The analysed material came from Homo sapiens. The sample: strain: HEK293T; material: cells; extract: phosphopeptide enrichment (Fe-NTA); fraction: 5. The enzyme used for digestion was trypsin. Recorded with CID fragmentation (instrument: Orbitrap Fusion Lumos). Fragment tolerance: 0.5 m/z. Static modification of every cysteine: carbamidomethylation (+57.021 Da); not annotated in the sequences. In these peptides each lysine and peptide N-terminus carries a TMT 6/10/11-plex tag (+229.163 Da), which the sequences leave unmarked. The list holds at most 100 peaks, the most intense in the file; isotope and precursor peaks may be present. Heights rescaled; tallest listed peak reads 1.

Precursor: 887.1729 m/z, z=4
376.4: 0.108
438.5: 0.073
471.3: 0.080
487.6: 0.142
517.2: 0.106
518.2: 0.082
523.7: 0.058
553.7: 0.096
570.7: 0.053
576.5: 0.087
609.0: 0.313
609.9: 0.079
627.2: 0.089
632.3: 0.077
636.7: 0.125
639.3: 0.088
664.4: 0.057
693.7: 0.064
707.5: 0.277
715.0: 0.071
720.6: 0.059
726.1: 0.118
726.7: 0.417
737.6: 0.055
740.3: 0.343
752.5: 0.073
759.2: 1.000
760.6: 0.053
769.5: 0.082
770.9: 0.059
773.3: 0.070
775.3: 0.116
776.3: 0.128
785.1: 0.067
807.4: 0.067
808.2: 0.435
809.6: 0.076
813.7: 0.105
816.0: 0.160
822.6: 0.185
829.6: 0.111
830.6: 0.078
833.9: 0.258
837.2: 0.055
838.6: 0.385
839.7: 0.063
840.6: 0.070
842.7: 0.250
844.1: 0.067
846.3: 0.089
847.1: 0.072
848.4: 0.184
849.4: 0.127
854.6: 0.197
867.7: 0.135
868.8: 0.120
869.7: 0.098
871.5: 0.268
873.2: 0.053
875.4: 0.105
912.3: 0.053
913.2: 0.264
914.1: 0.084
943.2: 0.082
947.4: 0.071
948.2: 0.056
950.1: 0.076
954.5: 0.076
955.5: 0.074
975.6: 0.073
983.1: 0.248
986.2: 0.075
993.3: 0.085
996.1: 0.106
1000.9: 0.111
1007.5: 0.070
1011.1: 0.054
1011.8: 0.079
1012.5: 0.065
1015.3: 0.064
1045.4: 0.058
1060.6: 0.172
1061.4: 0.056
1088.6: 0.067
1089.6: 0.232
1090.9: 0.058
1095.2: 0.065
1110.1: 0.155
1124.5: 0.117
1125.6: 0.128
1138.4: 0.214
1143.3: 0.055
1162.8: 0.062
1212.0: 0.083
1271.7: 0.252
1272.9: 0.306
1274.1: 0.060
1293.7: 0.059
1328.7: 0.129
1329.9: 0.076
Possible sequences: {"QLPALDGSLM[+15.9949]GPES[+79.9663]PPAQEEEAPVS[+79.9663]PHK": 0.98}
Modifications: oxidation on M10, phosphorylation on S14 and phosphorylation on S25
Chemical formula: C142[13C]8H241N35[15N]2O55P2S
Error: +0.6 ppm
Share of listed intensity explained: 34%
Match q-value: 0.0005
Species: Homo sapiens
Stretches of unproven order: Q1-L2, P3-A4, G7-S8, P12-S14, P15-A22, P23-H27
Peak annotations: y(1) = 376.4, b(2) = 471.3, y(6)^2 = 487.6, y(14)^3 = 609.0, b(4) = 639.3, y(18)-H3PO4^3 = 726.7, y(17)^3 = 740.3, b(5) = 752.5, y(18)^3 = 759.2, y(19)^3 = 808.2, b(6) = 867.7, y(14)^2 = 913.2, b(8) = 1011.8, b(9) = 1124.5, b(20)-H3PO4^2 or y(18)^2 = 1138.4, y(19)-H3PO4^2 = 1162.8, y(19)^2 = 1212.0, b(10) = 1271.7, b(11) = 1328.7, b(11) isotope = 1329.9